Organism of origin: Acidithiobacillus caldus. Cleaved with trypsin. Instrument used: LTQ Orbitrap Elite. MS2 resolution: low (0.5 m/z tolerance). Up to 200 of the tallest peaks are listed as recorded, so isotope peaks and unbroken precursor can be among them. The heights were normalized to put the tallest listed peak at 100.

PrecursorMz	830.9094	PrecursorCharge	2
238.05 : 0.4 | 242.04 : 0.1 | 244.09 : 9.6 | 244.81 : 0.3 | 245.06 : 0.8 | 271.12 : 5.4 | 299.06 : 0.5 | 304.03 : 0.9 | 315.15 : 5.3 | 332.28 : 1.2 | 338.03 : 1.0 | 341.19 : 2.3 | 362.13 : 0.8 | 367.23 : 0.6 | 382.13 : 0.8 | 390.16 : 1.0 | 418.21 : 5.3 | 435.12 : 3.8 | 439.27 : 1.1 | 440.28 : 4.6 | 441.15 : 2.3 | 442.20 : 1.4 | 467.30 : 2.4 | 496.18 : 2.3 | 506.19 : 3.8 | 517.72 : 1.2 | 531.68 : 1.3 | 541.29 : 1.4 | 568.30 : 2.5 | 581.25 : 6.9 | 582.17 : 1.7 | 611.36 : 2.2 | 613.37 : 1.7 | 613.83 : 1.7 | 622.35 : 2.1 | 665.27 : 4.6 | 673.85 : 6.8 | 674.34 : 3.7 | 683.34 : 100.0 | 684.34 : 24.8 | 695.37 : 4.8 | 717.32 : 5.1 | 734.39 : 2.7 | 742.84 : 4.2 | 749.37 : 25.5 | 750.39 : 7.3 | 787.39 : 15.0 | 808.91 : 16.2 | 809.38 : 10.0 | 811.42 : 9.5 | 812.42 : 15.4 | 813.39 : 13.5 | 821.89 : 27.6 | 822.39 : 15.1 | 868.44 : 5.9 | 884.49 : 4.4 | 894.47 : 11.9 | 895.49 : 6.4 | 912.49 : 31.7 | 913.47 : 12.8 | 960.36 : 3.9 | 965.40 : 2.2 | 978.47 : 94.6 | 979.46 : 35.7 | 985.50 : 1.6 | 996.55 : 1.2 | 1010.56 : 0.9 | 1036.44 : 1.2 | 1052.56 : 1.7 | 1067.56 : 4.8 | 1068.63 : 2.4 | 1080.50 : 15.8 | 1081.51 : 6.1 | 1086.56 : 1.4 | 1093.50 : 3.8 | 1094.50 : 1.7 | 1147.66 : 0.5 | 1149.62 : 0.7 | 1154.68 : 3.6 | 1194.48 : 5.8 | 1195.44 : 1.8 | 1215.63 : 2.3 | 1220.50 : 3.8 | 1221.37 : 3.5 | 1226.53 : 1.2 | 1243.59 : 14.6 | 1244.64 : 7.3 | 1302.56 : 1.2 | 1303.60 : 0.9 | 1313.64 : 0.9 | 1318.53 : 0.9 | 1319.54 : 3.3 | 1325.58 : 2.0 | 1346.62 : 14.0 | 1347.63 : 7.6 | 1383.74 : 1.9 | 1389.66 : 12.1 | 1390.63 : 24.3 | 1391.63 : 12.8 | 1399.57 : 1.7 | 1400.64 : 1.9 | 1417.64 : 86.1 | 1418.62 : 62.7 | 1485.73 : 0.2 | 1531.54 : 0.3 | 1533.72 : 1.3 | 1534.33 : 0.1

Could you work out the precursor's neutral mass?
1659.804 Da, where the mass equals 2 times (m/z − 1.00728).

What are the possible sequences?
GGRPVTDGATPAYCAPK
Reliability: confident, 99%

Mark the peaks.
244.09 = y2, 271.12 = b3, 315.15 = y3, 418.21 = y4, 467.30 = b5, 568.30 = b6, 581.25 = y5, 582.17 = y5 isotope, 622.35 = b13++, 665.27 = b7-H2O, 673.85 = b14++, 683.34 = b7, 684.34 = b7 isotope, 749.37 = y7, 750.39 = y7 isotope, 811.42 = b9, 821.89 = precursor-H2O++, 884.49 = a10, 894.47 = b10-H2O, 912.49 = b10, 913.47 = b10 isotope, 960.36 = y10-H2O, 978.47 = y10, 979.46 = y10 isotope, 1080.50 = b12, 1081.51 = b12 isotope, 1093.50 = y11, 1094.50 = y11 isotope, 1194.48 = y12, 1195.44 = y12 isotope, 1215.63 = a13, 1243.59 = b13, 1244.64 = b13 isotope, 1346.62 = b14, 1347.63 = b14 isotope, 1389.66 = a15, 1390.63 = y14, 1391.63 = y14 isotope, 1417.64 = b15, 1418.62 = b15 isotope

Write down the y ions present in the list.
y2, y3, y4, y5, y7, y10, y11, y12 and y14.